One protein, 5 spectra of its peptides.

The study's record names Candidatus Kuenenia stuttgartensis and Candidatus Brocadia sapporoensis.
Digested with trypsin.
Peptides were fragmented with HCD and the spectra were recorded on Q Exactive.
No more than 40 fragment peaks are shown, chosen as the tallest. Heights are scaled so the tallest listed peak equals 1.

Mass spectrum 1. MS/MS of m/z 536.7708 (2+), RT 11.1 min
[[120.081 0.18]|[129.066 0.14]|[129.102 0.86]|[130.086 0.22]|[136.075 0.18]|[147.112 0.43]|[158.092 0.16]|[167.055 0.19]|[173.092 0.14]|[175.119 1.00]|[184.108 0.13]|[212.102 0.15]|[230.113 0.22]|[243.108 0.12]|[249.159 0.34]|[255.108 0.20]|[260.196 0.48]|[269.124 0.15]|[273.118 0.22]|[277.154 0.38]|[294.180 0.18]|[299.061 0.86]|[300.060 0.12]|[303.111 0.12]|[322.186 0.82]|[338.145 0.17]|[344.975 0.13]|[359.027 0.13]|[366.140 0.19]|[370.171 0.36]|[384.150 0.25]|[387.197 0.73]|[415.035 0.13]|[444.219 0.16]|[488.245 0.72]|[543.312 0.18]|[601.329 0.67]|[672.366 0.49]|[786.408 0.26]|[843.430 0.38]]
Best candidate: GATGNALTPDR (prob. 99%)
Assignments:
[[120.081 0.18] <unassigned>|[129.066 0.14] <b2>|[129.102 0.86] <unassigned>|[130.086 0.22] <unassigned>|[136.075 0.18] <unassigned>|[147.112 0.43] <unassigned>|[158.092 0.16] <y1-NH3>|[167.055 0.19] <unassigned>|[173.092 0.14] <int(AT)>|[175.119 1.00] <y1>|[184.108 0.13] <unassigned>|[212.102 0.15] <b3-H2O>|[230.113 0.22] <b3>|[243.108 0.12] <int(GNA)>|[249.159 0.34] <unassigned>|[255.108 0.20] <unassigned>|[260.196 0.48] <unassigned>|[269.124 0.15] <b4-H2O>|[273.118 0.22] <y2-NH3>|[277.154 0.38] <unassigned>|[294.180 0.18] <unassigned>|[299.061 0.86] <unassigned>|[300.060 0.12] <unassigned>|[303.111 0.12] <unassigned>|[322.186 0.82] <unassigned>|[338.145 0.17] <unassigned>|[344.975 0.13] <unassigned>|[359.027 0.13] <unassigned>|[366.140 0.19] <unassigned>|[370.171 0.36] <y3-NH3>|[384.150 0.25] <b5-NH3>|[387.197 0.73] <y3>|[415.035 0.13] <unassigned>|[444.219 0.16] <unassigned>|[488.245 0.72] <y4>|[543.312 0.18] <unassigned>|[601.329 0.67] <y5>|[672.366 0.49] <y6>|[786.408 0.26] <y7>|[843.430 0.38] <y8>]

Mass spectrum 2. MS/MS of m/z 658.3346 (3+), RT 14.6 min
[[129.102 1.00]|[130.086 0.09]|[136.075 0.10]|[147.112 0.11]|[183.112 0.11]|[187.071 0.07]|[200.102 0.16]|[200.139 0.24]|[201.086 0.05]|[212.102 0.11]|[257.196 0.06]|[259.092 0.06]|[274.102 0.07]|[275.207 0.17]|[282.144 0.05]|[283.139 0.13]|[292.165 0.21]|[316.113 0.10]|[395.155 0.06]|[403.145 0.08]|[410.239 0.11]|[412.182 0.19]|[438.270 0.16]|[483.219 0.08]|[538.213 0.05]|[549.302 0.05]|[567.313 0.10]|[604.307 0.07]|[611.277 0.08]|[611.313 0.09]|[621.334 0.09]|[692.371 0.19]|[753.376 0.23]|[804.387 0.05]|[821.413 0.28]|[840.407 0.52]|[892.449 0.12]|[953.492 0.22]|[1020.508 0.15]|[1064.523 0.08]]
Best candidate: (-17.03)-QVAKPNAEAQLSGEEYKK (prob. 99%)
Assignments:
[[129.102 1.00] <y1-H2O>|[130.086 0.09] <y1-NH3>|[136.075 0.10] <Y immonium>|[147.112 0.11] <y1>|[183.112 0.11] <a2>|[187.071 0.07] <int(GE)>|[200.102 0.16] <int(AQ)>|[200.139 0.24] <int(AK)>|[201.086 0.05] <int(AE)>|[212.102 0.11] <int(PN)>|[257.196 0.06] <y2-H2O>|[259.092 0.06] <int(EE)>|[274.102 0.07] <int(SGE)>|[275.207 0.17] <y2>|[282.144 0.05] <b3>|[283.139 0.13] <int(PNA)>|[292.165 0.21] <int(YK)>|[316.113 0.10] <int(GEE)>|[395.155 0.06] <unassigned>|[403.145 0.08] <int(SGEE)>|[410.239 0.11] <b4>|[412.182 0.19] <int(PNAE)>|[438.270 0.16] <y3>|[483.219 0.08] <int(PNAEA)>|[538.213 0.05] <unassigned>|[549.302 0.05] <y4-H2O>|[567.313 0.10] <y4>|[604.307 0.07] <b6-NH3>|[611.277 0.08] <int(PNAEAQ)>|[611.313 0.09] <unassigned>|[621.334 0.09] <b6>|[692.371 0.19] <b7>|[753.376 0.23] <y6>|[804.387 0.05] <b8-NH3>|[821.413 0.28] <b8>|[840.407 0.52] <y7>|[892.449 0.12] <b9>|[953.492 0.22] <y8>|[1020.508 0.15] <b10>|[1064.523 0.08] <y9-NH3>]

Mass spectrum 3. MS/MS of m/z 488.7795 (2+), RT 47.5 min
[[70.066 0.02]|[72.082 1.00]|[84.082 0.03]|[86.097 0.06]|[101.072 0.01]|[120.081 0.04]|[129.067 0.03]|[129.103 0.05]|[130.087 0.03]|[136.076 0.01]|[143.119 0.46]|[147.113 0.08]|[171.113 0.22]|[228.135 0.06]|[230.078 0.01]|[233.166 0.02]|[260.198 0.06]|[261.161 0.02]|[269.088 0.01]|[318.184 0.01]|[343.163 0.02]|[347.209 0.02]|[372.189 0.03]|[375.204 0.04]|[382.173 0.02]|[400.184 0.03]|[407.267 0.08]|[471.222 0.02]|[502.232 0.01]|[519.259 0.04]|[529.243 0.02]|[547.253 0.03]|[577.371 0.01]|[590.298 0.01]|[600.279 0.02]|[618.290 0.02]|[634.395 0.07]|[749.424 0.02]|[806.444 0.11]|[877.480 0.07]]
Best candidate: VAGDGGLFIK (prob. 99%)
Assignments:
[[70.066 0.02] <unassigned>|[72.082 1.00] <V immonium>|[84.082 0.03] <K-NH3 immonium>|[86.097 0.06] <L/I immonium>|[101.072 0.01] <int(AG-CO)>|[120.081 0.04] <F immonium>|[129.067 0.03] <int(AG)>|[129.103 0.05] <y1-H2O>|[130.087 0.03] <y1-NH3>|[136.076 0.01] <unassigned>|[143.119 0.46] <a2>|[147.113 0.08] <y1>|[171.113 0.22] <b2>|[228.135 0.06] <b3>|[230.078 0.01] <int(GDG)>|[233.166 0.02] <int(LF-CO)>|[260.198 0.06] <y2>|[261.161 0.02] <int(LF)>|[269.088 0.01] <unassigned>|[318.184 0.01] <int(GLF)>|[343.163 0.02] <b4>|[347.209 0.02] <unassigned>|[372.189 0.03] <a5>|[375.204 0.04] <int(GGLF)>|[382.173 0.02] <b5-H2O>|[400.184 0.03] <b5>|[407.267 0.08] <y3>|[471.222 0.02] <unassigned>|[502.232 0.01] <unassigned>|[519.259 0.04] <unassigned>|[529.243 0.02] <unassigned>|[547.253 0.03] <unassigned>|[577.371 0.01] <y5>|[590.298 0.01] <unassigned>|[600.279 0.02] <unassigned>|[618.290 0.02] <unassigned>|[634.395 0.07] <y6>|[749.424 0.02] <y7>|[806.444 0.11] <y8>|[877.480 0.07] <y9>]

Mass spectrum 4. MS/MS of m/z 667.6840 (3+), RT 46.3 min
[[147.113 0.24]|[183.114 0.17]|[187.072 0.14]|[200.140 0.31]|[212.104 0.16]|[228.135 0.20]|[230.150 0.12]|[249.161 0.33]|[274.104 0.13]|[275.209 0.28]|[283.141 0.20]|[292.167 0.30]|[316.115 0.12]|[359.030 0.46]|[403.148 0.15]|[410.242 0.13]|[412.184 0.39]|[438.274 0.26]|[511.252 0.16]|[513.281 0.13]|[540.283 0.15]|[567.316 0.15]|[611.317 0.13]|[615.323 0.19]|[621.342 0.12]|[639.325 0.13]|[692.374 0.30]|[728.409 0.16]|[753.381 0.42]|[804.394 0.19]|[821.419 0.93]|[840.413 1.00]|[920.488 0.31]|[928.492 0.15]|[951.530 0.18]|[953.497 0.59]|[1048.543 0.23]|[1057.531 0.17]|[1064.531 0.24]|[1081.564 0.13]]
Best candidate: (-17.03)-QVAKPNAEVQLSGEEYKK (prob. 99%)
Assignments:
[[147.113 0.24] <y1>|[183.114 0.17] <a2>|[187.072 0.14] <int(GE)>|[200.140 0.31] <int(AK)>|[212.104 0.16] <int(PN)>|[228.135 0.20] <int(VQ)>|[230.150 0.12] <unassigned>|[249.161 0.33] <unassigned>|[274.104 0.13] <int(SGE)>|[275.209 0.28] <y2>|[283.141 0.20] <int(PNA)>|[292.167 0.30] <int(YK)>|[316.115 0.12] <int(GEE)>|[359.030 0.46] <unassigned>|[403.148 0.15] <int(SGEE)>|[410.242 0.13] <b4>|[412.184 0.39] <int(PNAE)>|[438.274 0.26] <y3>|[511.252 0.16] <int(PNAEV)>|[513.281 0.13] <unassigned>|[540.283 0.15] <unassigned>|[567.316 0.15] <y4>|[611.317 0.13] <unassigned>|[615.323 0.19] <unassigned>|[621.342 0.12] <b6>|[639.325 0.13] <unassigned>|[692.374 0.30] <b7>|[728.409 0.16] <unassigned>|[753.381 0.42] <y6>|[804.394 0.19] <b8-NH3>|[821.419 0.93] <b8>|[840.413 1.00] <y7>|[920.488 0.31] <b9>|[928.492 0.15] <unassigned>|[951.530 0.18] <unassigned>|[953.497 0.59] <y8>|[1048.543 0.23] <b10>|[1057.531 0.17] <unassigned>|[1064.531 0.24] <y9-NH3>|[1081.564 0.13] <y9>]

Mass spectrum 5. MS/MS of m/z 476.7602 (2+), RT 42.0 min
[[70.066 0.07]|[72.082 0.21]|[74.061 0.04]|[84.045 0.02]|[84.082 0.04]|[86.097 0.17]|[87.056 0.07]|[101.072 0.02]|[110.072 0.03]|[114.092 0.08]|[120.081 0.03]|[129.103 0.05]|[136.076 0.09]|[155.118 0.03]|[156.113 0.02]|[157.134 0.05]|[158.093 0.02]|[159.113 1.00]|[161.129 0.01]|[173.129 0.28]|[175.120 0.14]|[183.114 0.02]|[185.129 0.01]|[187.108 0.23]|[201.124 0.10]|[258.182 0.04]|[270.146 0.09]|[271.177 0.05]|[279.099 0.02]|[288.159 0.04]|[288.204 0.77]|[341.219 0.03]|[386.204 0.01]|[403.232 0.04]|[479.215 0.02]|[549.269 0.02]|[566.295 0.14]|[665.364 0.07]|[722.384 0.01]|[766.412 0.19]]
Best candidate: SVTVYDIR (prob. 99%)
Assignments:
[[70.066 0.07] <unassigned>|[72.082 0.21] <V immonium>|[74.061 0.04] <T immonium>|[84.045 0.02] <unassigned>|[84.082 0.04] <unassigned>|[86.097 0.17] <L/I immonium>|[87.056 0.07] <unassigned>|[101.072 0.02] <unassigned>|[110.072 0.03] <unassigned>|[114.092 0.08] <unassigned>|[120.081 0.03] <unassigned>|[129.103 0.05] <unassigned>|[136.076 0.09] <Y immonium>|[155.118 0.03] <unassigned>|[156.113 0.02] <unassigned>|[157.134 0.05] <unassigned>|[158.093 0.02] <y1-NH3>|[159.113 1.00] <a2>|[161.129 0.01] <unassigned>|[173.129 0.28] <int(VT-CO)>|[175.120 0.14] <y1>|[183.114 0.02] <int(VT-H2O)>|[185.129 0.01] <unassigned>|[187.108 0.23] <b2>|[201.124 0.10] <int(VT)>|[258.182 0.04] <unassigned>|[270.146 0.09] <b3-H2O>|[271.177 0.05] <y2-NH3>|[279.099 0.02] <int(YD)>|[288.159 0.04] <b3>|[288.204 0.77] <y2>|[341.219 0.03] <unassigned>|[386.204 0.01] <y3-NH3>|[403.232 0.04] <y3>|[479.215 0.02] <int(TVYD)>|[549.269 0.02] <y4-NH3>|[566.295 0.14] <y4>|[665.364 0.07] <y5>|[722.384 0.01] <unassigned>|[766.412 0.19] <y6>]

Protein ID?
Strongly similar to cd1 nitrite reductase NirS (nirS, Q1Q4F5, Kuenenia stuttgartiensis).

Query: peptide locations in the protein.
QVAKPNAEAQLSGEEYKK (35-52), QVAKPNAEVQLSGEEYKK (103-120), GATGNALTPDR (139-149), VAGDGGLFIK (506-515), SVTVYDIR (538-545).

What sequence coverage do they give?
65 of 621 residues covered (10%).